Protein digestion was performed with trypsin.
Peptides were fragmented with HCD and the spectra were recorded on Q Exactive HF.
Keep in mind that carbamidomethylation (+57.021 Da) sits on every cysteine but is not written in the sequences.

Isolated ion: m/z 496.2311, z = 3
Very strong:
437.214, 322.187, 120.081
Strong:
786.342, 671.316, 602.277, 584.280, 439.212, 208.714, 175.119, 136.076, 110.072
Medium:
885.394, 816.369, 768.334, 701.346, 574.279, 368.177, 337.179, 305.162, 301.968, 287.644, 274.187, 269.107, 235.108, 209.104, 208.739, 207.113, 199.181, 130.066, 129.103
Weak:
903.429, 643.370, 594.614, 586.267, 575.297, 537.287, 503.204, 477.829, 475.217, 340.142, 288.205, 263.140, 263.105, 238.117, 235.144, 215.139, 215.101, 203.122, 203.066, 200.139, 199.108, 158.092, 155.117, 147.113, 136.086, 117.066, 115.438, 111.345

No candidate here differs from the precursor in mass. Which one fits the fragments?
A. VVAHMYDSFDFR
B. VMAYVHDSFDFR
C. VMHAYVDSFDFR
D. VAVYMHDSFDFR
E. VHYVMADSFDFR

C, peptide VMHAYVDSFDFR. Matches (b and y ions) = 8 for A, 8 for B, 11 for C, 8 for D and 8 for E.

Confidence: 0.99
Peaks accounted for: 110.072 imm. H; 120.081 imm. F; 136.076 imm. Y; 158.092 y1-NH3; 175.119 y1; 203.066 internal DS; 203.122 a2; 207.113 internal AY-CO; 209.104 internal HA; 215.101 internal VD; 235.108 internal AY; 235.144 internal YV-CO; 263.105 internal FD; 263.140 internal YV; 269.107 internal MH; 305.162 y2-NH3; 322.187 y2; 340.142 internal MHA; 368.177 b3; 437.214 y3; 439.212 b4; 503.204 internal MHAY; 574.279 a5; 584.280 y4; 602.277 b5; 671.316 y5; 701.346 b6; 768.334 y6-H2O; 786.342 y6; 816.369 b7